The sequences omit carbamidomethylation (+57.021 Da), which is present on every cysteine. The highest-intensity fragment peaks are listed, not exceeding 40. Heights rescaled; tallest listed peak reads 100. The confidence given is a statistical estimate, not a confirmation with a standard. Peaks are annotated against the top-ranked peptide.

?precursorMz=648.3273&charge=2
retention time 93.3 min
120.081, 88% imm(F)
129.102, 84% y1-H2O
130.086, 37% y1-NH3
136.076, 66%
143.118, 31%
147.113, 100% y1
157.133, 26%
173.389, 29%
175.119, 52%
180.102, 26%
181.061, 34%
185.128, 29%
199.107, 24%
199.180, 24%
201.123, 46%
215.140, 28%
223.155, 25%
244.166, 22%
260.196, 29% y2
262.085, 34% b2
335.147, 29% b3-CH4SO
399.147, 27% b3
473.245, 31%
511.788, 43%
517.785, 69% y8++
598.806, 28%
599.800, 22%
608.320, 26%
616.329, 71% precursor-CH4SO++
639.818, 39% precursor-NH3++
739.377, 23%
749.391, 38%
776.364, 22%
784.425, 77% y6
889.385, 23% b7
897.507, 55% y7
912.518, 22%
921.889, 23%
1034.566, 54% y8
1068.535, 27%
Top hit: NM[+15.9949]HITEFFLK (secure)
Precursor mass error: +1.6 ppm | Share of listed intensity explained: 52% | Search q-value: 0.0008 | Neutral mass: 1294.640 Da | Order not fixed by the main ion series: N1-M2, T5-F7

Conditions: The sample: organism: human gut microbiota; material: fecal microbes (stool). Peptides were generated by digestion with trypsin. MS/MS on Orbitrap Fusion, fragmentation by HCD.